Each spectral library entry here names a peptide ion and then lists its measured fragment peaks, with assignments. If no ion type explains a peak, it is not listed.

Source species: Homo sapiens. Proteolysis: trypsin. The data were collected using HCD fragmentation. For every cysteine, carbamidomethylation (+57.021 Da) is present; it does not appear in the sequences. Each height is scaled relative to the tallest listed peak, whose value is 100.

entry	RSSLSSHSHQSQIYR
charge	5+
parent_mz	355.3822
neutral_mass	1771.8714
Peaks
Masse 101.0715 Int. 29 <immonium Q>
Masse 110.0718 Int. 91 <immonium H>
Masse 112.0875 Int. 16 <immonium R-NH3>
Masse 136.0759 Int. 50 <immonium Y>
Masse 157.1088 Int. 6 <y1-H2O>
Masse 158.0922 Int. 11 <y1-NH3>
Masse 175.1192 Int. 60 <y1>
Masse 197.1043 Int. 9 <int SH-CO>
Masse 225.0987 Int. 21 <int SH>
Masse 226.1313 Int. 27 <b2-H2O>
Masse 244.1398 Int. 16 <b2>
Masse 303.1781 Int. 29 <a3>
Masse 313.1609 Int. 19 <b3-H2O>
Masse 321.1563 Int. 15 <y2-NH3>
Masse 331.1722 Int. 73 <b3>
Masse 338.1825 Int. 100 <y2>
Masse 369.8483 Int. 8 <b10^3>
Masse 385.8588 Int. 7 <y9^3>
Masse 398.8600 Int. 13 <b11^3>
Masse 441.5441 Int. 10 <b12^3>
Masse 443.8805 Int. 6 <y11^3>
Masse 444.2580 Int. 6 <b4>
Masse 451.2670 Int. 21 <y3>
Masse 490.2326 Int. 7 <b9^2>
Masse 501.2419 Int. 7 <y8-NH3^2>
Masse 562.3033 Int. 9 <y4-NH3>
Masse 569.7753 Int. 7 <y9-NH3^2>
Masse 579.3222 Int. 7 <y4>
Masse 588.7781 Int. 12 <b11-H2O^2>
Masse 597.7902 Int. 7 <b11^2>
Masse 649.3359 Int. 11 <y5-NH3>
Masse 666.3604 Int. 12 <y5>
Masse 777.3822 Int. 6 <y6-NH3>
Estimated probability: 0.99

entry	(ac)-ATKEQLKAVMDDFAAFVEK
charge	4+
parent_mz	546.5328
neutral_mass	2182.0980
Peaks
Masse 102.0551 Int. 6 <immonium E>
Masse 104.0532 Int. 14 <immonium M>
Masse 115.0864 Int. 2 <int AA-CO>
Masse 120.0811 Int. 100 <immonium F>
Masse 129.1025 Int. 11 <y1-H2O>
Masse 130.0864 Int. 8 <y1-NH3>
Masse 143.0814 Int. 2 <int AA>
Masse 143.1180 Int. 18 <int AV-CO>
Masse 147.1128 Int. 16 <y1>
Masse 171.1125 Int. 4 <int AV>
Masse 187.1076 Int. 1 <a2>
Masse 191.1177 Int. 7 <int FA-CO>
Masse 201.1237 Int. 5 <int VE-CO>
Masse 203.1211 Int. 2 <int VM-CO>
Masse 219.1127 Int. 11 <int FA>
Masse 219.1487 Int. 2 <int FV-CO>
Masse 229.1181 Int. 5 <int VE>
Masse 231.1166 Int. 1 <int VM>
Masse 247.0748 Int. 5 <int MD>
Masse 247.1435 Int. 4 <int FV>
Masse 258.1078 Int. 1 <int EQ>
Masse 258.1449 Int. 13 <y2-H2O>
Masse 276.1555 Int. 18 <y2>
Masse 290.1500 Int. 4 <int FAA>
Masse 318.1810 Int. 2 <int AFV>
Masse 332.6869 Int. 2 <y6^2>
Masse 334.1388 Int. 1 <int DFA>
Masse 362.1017 Int. 14 <int MDD>
Masse 375.2241 Int. 14 <y3>
Masse 376.1849 Int. 2 <int FVE>
Masse 389.2164 Int. 2 <int AAFV>
Masse 412.7281 Int. 2 <b7-NH3^2>
Masse 421.2417 Int. 6 <b7^2>
Masse 447.2240 Int. 1 <int AFVE>
Masse 447.7554 Int. 4 <b8-H2O^2>
Masse 448.2509 Int. 2 <b8-NH3^2>
Masse 456.7625 Int. 15 <b8^2>
Masse 461.1696 Int. 4 <int VMDD>
Masse 506.2946 Int. 8 <b9^2>
Masse 522.2917 Int. 19 <y4>
Masse 593.3292 Int. 33 <y5>
Masse 664.3662 Int. 27 <y6>
Masse 686.8474 Int. 2 <b12^2>
Masse 811.4359 Int. 4 <y7>
Masse 841.4794 Int. 12 <b7>
Masse 912.5154 Int. 23 <b8>
Masse 926.4541 Int. 2 <y8>
Masse 1011.5809 Int. 14 <b9>
Masse 1041.4945 Int. 2 <y9>
Masse 1372.6682 Int. 2 <b12>
Estimated probability: 0.98

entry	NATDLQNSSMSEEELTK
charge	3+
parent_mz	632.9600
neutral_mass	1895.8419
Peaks
Masse 129.1023 Int. 4 <y1-H2O>
Masse 130.0865 Int. 8 <y1-NH3>
Masse 147.1131 Int. 14 <y1>
Masse 158.0929 Int. 44 <a2>
Masse 169.0607 Int. 3 <b2-NH3>
Masse 184.0722 Int. 7 <int NS-H2O>
Masse 186.0878 Int. 38 <b2>
Masse 189.0886 Int. 3 <int TD-CO>
Masse 191.0851 Int. 7 <int SM-CO>
Masse 201.1228 Int. 2 <int DL-CO>
Masse 202.0827 Int. 7 <int NS>
Masse 217.0822 Int. 10 <int TD>
Masse 219.0798 Int. 3 <int SM>
Masse 229.1193 Int. 2 <int DL>
Masse 230.1505 Int. 3 <y2-H2O>
Masse 242.1501 Int. 4 <int LQ>
Masse 243.1105 Int. 4 <int QN>
Masse 248.1615 Int. 23 <y2>
Masse 259.0936 Int. 2 <int EE>
Masse 269.1258 Int. 2 <b3-H2O>
Masse 287.1357 Int. 7 <b3>
Masse 330.1673 Int. 3 <int TDL>
Masse 346.1258 Int. 2 <int SEE>
Masse 361.2454 Int. 14 <y3>
Masse 384.1517 Int. 3 <b4-H2O>
Masse 402.1629 Int. 12 <b4>
Masse 458.2260 Int. 4 <int TDLQ>
Masse 472.2810 Int. 3 <y4-H2O>
Masse 487.2500 Int. 2 <a5>
Masse 490.2882 Int. 14 <y4>
Masse 497.2393 Int. 3 <b5-H2O>
Masse 498.2205 Int. 3 <b5-NH3>
Masse 515.2485 Int. 22 <b5>
Masse 601.3200 Int. 2 <y5-H2O>
Masse 619.3324 Int. 28 <y5>
Masse 625.2983 Int. 7 <b6-H2O>
Masse 643.3086 Int. 16 <b6>
Masse 730.3584 Int. 7 <y6-H2O>
Masse 740.3253 Int. 12 <b7-NH3>
Masse 748.3742 Int. 28 <y6>
Masse 757.3478 Int. 8 <b7>
Masse 817.3979 Int. 7 <y7-H2O>
Masse 826.3756 Int. 3 <b8-H2O>
Masse 827.3609 Int. 6 <b8-NH3>
Masse 835.4067 Int. 100 <y7>
Masse 913.4053 Int. 14 <b9-H2O>
Masse 931.4180 Int. 3 <b9>
Masse 948.4400 Int. 2 <y8-H2O>
Masse 966.4461 Int. 39 <y8>
Masse 1035.4701 Int. 2 <y9-H2O>
Masse 1053.4841 Int. 27 <y9>
Masse 1140.5103 Int. 3 <y10>
Masse 1254.5585 Int. 3 <y11>
Estimated probability: 0.90

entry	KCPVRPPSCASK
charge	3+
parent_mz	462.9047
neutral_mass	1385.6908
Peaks
Masse 101.1080 Int. 3 <a1>
Masse 112.0875 Int. 1 <immonium R-NH3>
Masse 129.1024 Int. 79 <y1-H2O>
Masse 130.0864 Int. 13 <y1-NH3>
Masse 133.0432 Int. 17 <immonium C(cam)>
Masse 147.1128 Int. 18 <y1>
Masse 169.1335 Int. 4 <int PV-CO>
Masse 197.1289 Int. 3 <int PV>
Masse 216.1345 Int. 5 <y2-H2O>
Masse 234.1452 Int. 14 <y2>
Masse 248.0703 Int. 1 <int SC>
Masse 258.0909 Int. 2 <int CP>
Masse 271.1219 Int. 6 <b2-H2O>
Masse 272.1066 Int. 12 <b2-NH3>
Masse 289.1327 Int. 11 <b2>
Masse 305.1821 Int. 2 <y3>
Masse 353.2300 Int. 8 <int PVR>
Masse 357.1595 Int. 1 <int CPV>
Masse 373.6794 Int. 1 <y7^2>
Masse 457.2274 Int. 7 <precursor-NH3^3>
Masse 465.2132 Int. 1 <y4>
Masse 501.2641 Int. 4 <y9^2>
Masse 513.2598 Int. 3 <int CPVR>
Masse 540.7852 Int. 5 <y10-H2O^2>
Masse 541.7679 Int. 1 <b9^2>
Masse 549.7899 Int. 100 <y10^2>
Masse 620.7999 Int. 5 <b11^2>
Masse 621.2960 Int. 8 <y11-NH3^2>
Masse 629.8049 Int. 33 <y11^2>
Masse 641.3513 Int. 1 <b5>
Masse 649.2983 Int. 1 <y6>
Masse 728.3401 Int. 2 <y7-H2O>
Masse 746.3501 Int. 15 <y7>
Masse 902.4495 Int. 5 <y8>
Masse 1001.5155 Int. 1 <y9>
Estimated probability: 0.99